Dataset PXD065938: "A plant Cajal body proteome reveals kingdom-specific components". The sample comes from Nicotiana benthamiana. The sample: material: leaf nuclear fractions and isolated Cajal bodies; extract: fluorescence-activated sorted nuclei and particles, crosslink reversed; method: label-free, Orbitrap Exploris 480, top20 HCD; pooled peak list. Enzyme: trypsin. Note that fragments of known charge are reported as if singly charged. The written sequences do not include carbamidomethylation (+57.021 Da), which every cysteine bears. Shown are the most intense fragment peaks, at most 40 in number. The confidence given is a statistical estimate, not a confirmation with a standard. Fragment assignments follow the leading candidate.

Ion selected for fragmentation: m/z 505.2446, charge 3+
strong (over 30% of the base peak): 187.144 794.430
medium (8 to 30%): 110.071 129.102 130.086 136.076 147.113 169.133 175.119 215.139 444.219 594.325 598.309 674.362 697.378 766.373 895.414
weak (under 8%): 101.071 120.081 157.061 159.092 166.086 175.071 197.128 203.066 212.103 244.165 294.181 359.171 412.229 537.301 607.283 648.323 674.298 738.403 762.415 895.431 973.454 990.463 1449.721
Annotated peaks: {"147.11": "y1 +K", "594.33": "y5", "203.07": "b2 +SD", "674.30": "b6", "129.10": "y1-H2O", "130.09": "y1-NH3", "175.07": "a2", "136.08": "immonium Y"}
Proposed sequence: SDEKVDVM[Oxidation]YGNIK
How sure: 90%
Formula: C64H104N16O24S | Precursor error: -0.7 ppm | Backbone bonds with an ion: 4 of 12 | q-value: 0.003